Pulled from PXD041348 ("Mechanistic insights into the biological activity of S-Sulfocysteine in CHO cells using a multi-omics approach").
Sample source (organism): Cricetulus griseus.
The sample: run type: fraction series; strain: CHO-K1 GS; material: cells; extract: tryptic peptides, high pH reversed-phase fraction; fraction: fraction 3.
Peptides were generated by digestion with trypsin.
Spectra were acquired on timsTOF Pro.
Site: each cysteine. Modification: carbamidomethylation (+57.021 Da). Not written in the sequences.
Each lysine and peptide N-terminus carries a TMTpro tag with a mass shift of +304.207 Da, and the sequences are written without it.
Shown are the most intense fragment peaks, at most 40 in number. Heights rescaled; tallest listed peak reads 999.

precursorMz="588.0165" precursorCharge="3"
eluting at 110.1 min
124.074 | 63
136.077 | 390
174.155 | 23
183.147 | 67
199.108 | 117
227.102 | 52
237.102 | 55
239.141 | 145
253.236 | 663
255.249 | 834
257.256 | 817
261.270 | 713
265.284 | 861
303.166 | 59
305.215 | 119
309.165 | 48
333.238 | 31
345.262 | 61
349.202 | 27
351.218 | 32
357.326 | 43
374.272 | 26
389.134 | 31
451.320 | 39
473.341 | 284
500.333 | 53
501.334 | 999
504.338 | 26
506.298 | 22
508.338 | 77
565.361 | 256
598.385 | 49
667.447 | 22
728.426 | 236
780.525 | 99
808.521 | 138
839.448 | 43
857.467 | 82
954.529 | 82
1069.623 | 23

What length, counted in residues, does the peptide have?
The peptide has 11 residues.

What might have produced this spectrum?
1. PVPPLPEYGGK (0.99)

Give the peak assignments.
imm(Y): 136.08
cleaved tag: 305.22
a1: 374.27
y1: 451.32
a2: 473.34
b2: 501.33
y2: 508.34
y3: 565.36
b3: 598.39
y4: 728.43
a5: 780.53
b5: 808.52
y5-H2O: 839.45
y5: 857.47
y6: 954.53

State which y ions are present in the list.
y1, y2, y3, y4, y5 and y6.